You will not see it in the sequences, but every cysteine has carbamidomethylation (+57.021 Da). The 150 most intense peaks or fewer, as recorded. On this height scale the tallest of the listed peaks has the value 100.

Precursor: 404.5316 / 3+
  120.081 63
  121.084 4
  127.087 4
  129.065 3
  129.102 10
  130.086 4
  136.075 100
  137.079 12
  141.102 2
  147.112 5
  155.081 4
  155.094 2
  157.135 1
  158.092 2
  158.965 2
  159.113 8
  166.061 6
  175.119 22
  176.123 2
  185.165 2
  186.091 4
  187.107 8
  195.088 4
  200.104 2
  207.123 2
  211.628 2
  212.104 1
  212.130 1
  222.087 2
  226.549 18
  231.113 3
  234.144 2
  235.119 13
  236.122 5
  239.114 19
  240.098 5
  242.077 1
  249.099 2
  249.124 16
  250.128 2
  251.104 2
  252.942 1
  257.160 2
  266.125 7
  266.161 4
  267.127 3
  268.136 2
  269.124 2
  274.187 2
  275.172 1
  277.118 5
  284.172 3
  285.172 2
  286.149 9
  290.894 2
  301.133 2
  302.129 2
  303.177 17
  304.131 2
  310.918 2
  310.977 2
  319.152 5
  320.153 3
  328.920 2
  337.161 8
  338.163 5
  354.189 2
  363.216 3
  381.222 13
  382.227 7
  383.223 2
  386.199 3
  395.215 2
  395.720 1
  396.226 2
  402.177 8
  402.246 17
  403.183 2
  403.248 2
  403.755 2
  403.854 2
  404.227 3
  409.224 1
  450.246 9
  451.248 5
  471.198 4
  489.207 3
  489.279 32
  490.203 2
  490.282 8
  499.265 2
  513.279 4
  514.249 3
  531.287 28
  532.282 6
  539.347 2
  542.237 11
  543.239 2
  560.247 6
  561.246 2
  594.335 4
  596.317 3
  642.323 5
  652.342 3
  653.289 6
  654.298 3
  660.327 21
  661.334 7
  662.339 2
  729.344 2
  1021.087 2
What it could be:
  THYSAYSVQR, probability 0.99
Elemental formula: C53H78N16O17 | Error: -0.1 ppm | Bond coverage: 8 of 9 | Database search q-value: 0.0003 | Precursor neutral mass: 1210.573 Da
What each peak is:
m/z 136.075: imm. Y
m/z 489.279: y4
m/z 175.119: y1
m/z 239.114: b2
m/z 303.177: y2
m/z 402.246: y3
m/z 137.079: imm. Y isotope
m/z 542.237: b5-H2O
m/z 286.149: y2-NH3
m/z 402.177: b3
m/z 490.282: y4 isotope
m/z 560.247: b5
m/z 471.198: b4-H2O
m/z 652.342: y5
m/z 489.207: b4
m/z 158.092: y1-NH3
m/z 403.248: y3 isotope
m/z 403.183: b3 isotope
m/z 561.246: b5 isotope
m/z 543.239: b5-H2O isotope
m/z 176.123: y1 isotope

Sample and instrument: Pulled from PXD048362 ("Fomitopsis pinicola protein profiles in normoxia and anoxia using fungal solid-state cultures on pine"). Sample from Fomitopsis pinicola. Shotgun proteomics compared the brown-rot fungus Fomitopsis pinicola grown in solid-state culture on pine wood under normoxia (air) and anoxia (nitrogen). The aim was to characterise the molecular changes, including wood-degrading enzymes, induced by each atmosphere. The enzyme used for digestion was trypsin. Which instrument? Orbitrap Exploris 480.